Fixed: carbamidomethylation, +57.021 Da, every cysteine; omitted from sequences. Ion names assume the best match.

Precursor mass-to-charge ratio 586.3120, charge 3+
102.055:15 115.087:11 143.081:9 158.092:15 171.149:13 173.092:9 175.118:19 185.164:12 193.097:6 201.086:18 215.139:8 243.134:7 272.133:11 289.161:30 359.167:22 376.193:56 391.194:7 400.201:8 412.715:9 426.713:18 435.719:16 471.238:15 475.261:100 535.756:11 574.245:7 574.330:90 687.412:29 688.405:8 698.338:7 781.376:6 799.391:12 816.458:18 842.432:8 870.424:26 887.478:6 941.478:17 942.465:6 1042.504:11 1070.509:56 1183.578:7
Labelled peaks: y(1) +R 175.12, y(3) +GG 289.16, y(4) +S 376.19, y(5) +V 475.26, y(6) +V 574.33, y(7) +I 687.41, y(8) +E 816.46, b(3) +SDR 359.17, b(6) +PEL 698.34, b(7) +T 799.39, b(7)^2 400.20, b(8) +A 870.42, b(8)^2 435.72, b(9) +A 941.48, b(9)^2 471.24, b(10) +E 1070.51, b(10)^2 535.76, y(1)-NH3 158.09, y(3)-NH3 272.13, b(7)-H2O 781.38, b(7)-H2O^2 391.19, b(8)-H2O^2 426.71, a(8) 842.43, AA-CO internal 115.09, AA internal 143.08, TA internal 173.09, AE internal 201.09, LT internal 215.14, EL internal 243.13, E immonium 102.06
Candidates, best first:
1) SDRPELTAAEIVVSGGR	99%
PTMs: none | Elemental formula: C73H125N23O27 | Theoretical neutral mass: 1755.9115 Da | Error: +1.5 ppm | Intensity explained: 89% | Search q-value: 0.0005 | Residues the ladder does not order: S1-R3, P4-L6

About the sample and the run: Enzyme: trypsin. Fragment spectra were generated by HCD and measured on Q Exactive.